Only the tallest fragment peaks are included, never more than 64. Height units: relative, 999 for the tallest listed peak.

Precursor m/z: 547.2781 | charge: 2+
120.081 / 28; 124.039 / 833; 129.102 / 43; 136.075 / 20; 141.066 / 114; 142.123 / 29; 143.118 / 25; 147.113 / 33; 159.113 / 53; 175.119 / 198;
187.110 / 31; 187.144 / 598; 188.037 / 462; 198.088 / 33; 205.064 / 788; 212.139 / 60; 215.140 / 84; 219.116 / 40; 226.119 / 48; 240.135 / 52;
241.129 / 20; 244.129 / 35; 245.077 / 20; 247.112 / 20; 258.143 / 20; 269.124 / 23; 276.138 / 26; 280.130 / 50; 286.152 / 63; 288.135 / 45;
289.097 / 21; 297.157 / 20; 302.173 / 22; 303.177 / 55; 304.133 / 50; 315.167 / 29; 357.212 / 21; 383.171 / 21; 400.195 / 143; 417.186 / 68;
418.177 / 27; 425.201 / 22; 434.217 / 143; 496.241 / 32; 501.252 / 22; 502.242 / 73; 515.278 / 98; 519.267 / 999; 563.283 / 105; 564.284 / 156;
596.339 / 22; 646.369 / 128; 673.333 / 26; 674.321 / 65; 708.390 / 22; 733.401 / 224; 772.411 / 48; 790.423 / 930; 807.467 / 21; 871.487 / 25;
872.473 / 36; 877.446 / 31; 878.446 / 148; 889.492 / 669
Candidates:
#1 GM[Oxidation]VGSVLMQR - very strong
Mods: oxidation on M2
Elemental formula: C44H80N14O14S2
Calculated mass: 1092.5420 Da
Precursor error: -0.3 ppm
Protein: Aspartate-semialdehyde dehydrogenase (asd, Q1LKH8)
Species: Cupriavidus metallidurans
Residues the ladder does not order: G1-M2, V6-L7
Peak identities: y1 = 175.119, y2 = 303.177, y3 = 434.217, y5 = 646.369, y6 = 733.401, y7 = 790.423, y8 = 889.492, b2 = 205.064, b3 = 304.133, y2-NH3 = 286.152, y7-H2O = 772.411, y8-H2O = 871.487, y8-NH3 = 872.473, b2-CH4SO = 141.066, b3-CH4SO = 240.135, b4-CH4SO = 297.157, b7-CH4SO = 596.339, a3 = 276.138, prec-CH4SO 2+ = 515.278, internal M[Oxidation]V-CO = 219.116, internal VGS-H2O = 226.119, internal VGS = 244.129, internal M[Oxidation]V = 247.112, internal GSVL = 357.212
Likely interfering peptide: GC[Carbamidomethyl]AVLVAYDK, 2+, precursor 548.28. Ions: y1 = 147.113, b3 = 289.097, y3 = 425.201, y4 = 496.241, b5 = 501.252, y6 = 708.390

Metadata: Sample organism: Cupriavidus metallidurans CH34. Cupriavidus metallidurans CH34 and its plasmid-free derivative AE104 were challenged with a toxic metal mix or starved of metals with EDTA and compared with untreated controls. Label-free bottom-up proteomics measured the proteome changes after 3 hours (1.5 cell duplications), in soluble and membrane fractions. Recorded for this sample: medium: Tris-buffered mineral salt medium with sodium gluconate. Digestion was done with trypsin. For these measurements the instrument was Orbitrap Exploris 480 and fragmentation was done by HCD.